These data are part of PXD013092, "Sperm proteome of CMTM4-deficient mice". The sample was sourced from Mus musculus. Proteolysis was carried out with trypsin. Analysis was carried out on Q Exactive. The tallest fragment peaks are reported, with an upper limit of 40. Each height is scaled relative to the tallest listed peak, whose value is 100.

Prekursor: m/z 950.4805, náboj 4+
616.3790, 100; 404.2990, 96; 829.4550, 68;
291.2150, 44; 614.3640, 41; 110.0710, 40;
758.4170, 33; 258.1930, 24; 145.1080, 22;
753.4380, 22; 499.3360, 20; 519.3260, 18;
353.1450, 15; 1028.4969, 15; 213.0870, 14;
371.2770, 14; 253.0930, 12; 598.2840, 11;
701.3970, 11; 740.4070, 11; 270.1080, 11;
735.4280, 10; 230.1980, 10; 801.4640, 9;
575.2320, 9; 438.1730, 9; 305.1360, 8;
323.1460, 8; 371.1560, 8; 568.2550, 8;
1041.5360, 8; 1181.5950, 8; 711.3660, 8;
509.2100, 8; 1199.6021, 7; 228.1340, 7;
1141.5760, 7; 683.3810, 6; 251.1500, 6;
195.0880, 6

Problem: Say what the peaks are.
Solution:
291.22 → y1
404.30 → y2
519.33 → y3
616.38 → y4
753.44 → y5
1028.50 → y7
1141.58 → y8
258.19 → b1
371.28 → b2
499.34 → b3
614.36 → b4
701.40 → b5
758.42 → b6
829.46 → b7
1041.54 → b9
1199.60 → b11
735.43 → y5-H2O
683.38 → b5-H2O
740.41 → b6-H2O
1181.60 → b11-H2O
230.20 → a1
801.46 → a7
195.09 → internal HG
213.09 → internal PD
228.13 → internal LN
251.15 → internal IH
253.09 → internal HD
270.11 → internal PDG
323.15 → internal HGQ
371.16 → internal PDGT
438.17 → internal GQHD
598.28 → internal PDGTLN
110.07 → immonium H
145.11 → tag ion

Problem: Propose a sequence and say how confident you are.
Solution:
- [iTRAQ4plex]-LLQDSGAPDGTLNIIHGQHDAVNFIC[Carbamidomethyl]DHPDIK[iTRAQ4plex]: 99%

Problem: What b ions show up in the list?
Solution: b1, b2, b3, b4, b5, b6, b7, b9 and b11.

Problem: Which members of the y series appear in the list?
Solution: y1, y2, y3, y4, y5, y7 and y8.

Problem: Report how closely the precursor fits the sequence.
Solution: The expected m/z is 950.4832, making the error -2.9 ppm.

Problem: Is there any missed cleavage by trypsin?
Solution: No missed cleavages.